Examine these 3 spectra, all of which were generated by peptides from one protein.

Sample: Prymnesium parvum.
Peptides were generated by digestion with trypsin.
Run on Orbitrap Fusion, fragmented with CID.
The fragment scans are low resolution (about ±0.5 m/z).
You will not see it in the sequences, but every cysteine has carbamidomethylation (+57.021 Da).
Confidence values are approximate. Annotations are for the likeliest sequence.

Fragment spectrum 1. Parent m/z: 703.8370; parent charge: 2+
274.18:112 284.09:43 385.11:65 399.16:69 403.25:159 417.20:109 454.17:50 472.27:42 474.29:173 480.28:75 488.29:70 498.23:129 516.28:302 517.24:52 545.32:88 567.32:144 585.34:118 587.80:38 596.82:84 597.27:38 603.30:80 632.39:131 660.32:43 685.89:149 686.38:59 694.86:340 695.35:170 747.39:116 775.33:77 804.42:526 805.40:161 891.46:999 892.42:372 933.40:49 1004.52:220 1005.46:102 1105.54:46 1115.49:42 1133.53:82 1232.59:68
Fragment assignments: y4+ (474.29); y5+ +A (545.32); y6+ +S (632.39); y7+ +D (747.39); y8+ +G (804.42); y9+ +S (891.46); y12++ +STL (596.82); b5+ (516.28); b6+ +S (603.30); b7+ +G (660.32); b8+ +D (775.33); b10+ +SA (933.40); b12+ +AE (1133.53); b13+ +V (1232.59); y12-H2O++ (587.80); b3-H2O+ (284.09); b4-H2O+ (385.11); b5-H2O+ (498.23); b6-H2O+ (585.34); b12-H2O+ (1115.49); a5+ (488.29); y2+ or a3+ (274.18); b4+ or y3+ (403.25); y10+ or b11+ (1004.52); precursor-H2O++ (694.86); b5+ isotope (517.24); y8+ isotope (805.40); y9+ isotope (892.42)
Best match: VDSTLSGDSAAEVR (confident, 99%)

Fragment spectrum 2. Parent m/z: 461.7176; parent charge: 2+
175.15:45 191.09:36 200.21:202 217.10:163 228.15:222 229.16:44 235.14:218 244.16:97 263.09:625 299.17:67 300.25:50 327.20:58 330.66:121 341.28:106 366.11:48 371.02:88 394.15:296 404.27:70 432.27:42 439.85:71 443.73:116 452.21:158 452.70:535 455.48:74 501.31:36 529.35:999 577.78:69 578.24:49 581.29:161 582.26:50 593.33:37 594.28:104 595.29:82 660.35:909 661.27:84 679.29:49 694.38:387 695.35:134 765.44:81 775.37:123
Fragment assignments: y2+ +PK (244.16); y4+ +ST (432.27); y4++ (217.10); y5+ +P (529.35); y6+ +M (660.35); y6++ (330.66); y7+ +D (775.37); b2+ +FD (263.09); b3+ +M (394.15); b5+ +PS (578.24); b6+ +T (679.29); y3-H2O+ (327.20); a2+ (235.14); a3+ (366.11); precursor-H2O++ (452.70)
Best match: FDMPSTPK (confident, 99%)

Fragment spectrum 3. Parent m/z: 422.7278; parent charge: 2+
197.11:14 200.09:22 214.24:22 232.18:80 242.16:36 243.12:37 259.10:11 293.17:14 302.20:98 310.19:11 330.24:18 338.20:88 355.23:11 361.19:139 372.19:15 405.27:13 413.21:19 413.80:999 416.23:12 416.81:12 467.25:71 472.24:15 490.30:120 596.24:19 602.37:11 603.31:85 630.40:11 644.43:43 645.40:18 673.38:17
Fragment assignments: y2+ +GR (232.18); y3+ +E (361.19); y4+ +E (490.30); y5+ +L (603.31); y5++ (302.20); b2+ +QI (242.16); b3-NH3+ (338.20); b4-NH3+ (467.25); precursor-H2O++ (413.80)
Best match: QILEEGR (confident, 99%)

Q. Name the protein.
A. TolA protein (AB1Y20_022937, A0AB34JES2).

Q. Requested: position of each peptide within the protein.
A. FDMPSTPK (333-340), VDSTLSGDSAAEVR (394-407), QILEEGR (408-414).

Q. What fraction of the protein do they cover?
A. The protein has 613 residues and they cover 29 of them (5%).